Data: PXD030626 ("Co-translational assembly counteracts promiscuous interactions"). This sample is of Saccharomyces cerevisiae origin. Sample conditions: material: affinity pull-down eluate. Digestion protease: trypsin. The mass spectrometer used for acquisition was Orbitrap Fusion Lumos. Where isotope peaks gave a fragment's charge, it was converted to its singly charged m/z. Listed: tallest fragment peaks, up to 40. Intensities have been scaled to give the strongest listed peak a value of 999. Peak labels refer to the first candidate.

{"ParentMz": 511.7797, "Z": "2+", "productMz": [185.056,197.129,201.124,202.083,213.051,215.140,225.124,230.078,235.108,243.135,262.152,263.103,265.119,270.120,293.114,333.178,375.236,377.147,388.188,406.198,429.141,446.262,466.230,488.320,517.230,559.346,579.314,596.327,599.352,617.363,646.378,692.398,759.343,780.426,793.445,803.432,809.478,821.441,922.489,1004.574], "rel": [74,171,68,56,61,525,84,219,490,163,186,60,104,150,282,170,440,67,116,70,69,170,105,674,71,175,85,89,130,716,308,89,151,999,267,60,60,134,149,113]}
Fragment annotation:
780.43 → y6
617.36 → y5
488.32 → y4
215.14 → a2
375.24 → y3
293.11 → int(YE)
262.15 → y2
243.14 → b2
599.35 → y5-H2O
388.19 → b3-H2O
265.12 → int(YE-CO)
225.12 → b2-H2O
517.23 → b4-H2O
406.20 → b3
201.12 → int(LS)
Top candidate: ELYEILSR [almost certain]
Elemental formula: C46H75N11O15
Explained intensity: 57%
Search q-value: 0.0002
Source protein: Atypical kinase COQ8, mitochondrial (COQ8, P27697)
Measured neutral mass: 1021.545 Da
Order taken from the database: E1-L2, S7-R8